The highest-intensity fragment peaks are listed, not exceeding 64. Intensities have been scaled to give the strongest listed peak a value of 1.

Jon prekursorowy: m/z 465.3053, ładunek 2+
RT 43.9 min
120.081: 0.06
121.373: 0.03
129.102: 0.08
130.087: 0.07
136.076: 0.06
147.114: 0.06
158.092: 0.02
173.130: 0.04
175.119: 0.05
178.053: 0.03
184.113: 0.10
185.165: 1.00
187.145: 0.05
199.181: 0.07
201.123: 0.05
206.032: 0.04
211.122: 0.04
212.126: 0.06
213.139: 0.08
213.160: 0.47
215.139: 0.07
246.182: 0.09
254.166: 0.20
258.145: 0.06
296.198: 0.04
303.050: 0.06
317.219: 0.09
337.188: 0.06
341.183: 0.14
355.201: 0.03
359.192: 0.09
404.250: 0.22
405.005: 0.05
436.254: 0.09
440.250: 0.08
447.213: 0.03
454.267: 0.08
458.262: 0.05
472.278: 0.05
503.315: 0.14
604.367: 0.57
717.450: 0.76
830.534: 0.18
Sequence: VLITVSAVK
Match probability: 0.99
Theoretical neutral mass: 928.5957 Da
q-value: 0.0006
Precursor neutral mass: 928.596 Da
Assignments: [(129.102, "y1-H2O"), (130.087, "y1-NH3"), (147.114, "y1"), (173.130, "internal TV-CO"), (185.165, "a2"), (187.145, "internal IT-CO"), (201.123, "internal TV"), (213.160, "b2"), (215.139, "internal IT"), (246.182, "y2"), (258.145, "internal VSA"), (317.219, "y3"), (359.192, "internal TVSA"), (404.250, "y4"), (503.315, "y5"), (604.367, "y6"), (717.450, "y7"), (830.534, "y8")]

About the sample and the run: enzyme=trypsin.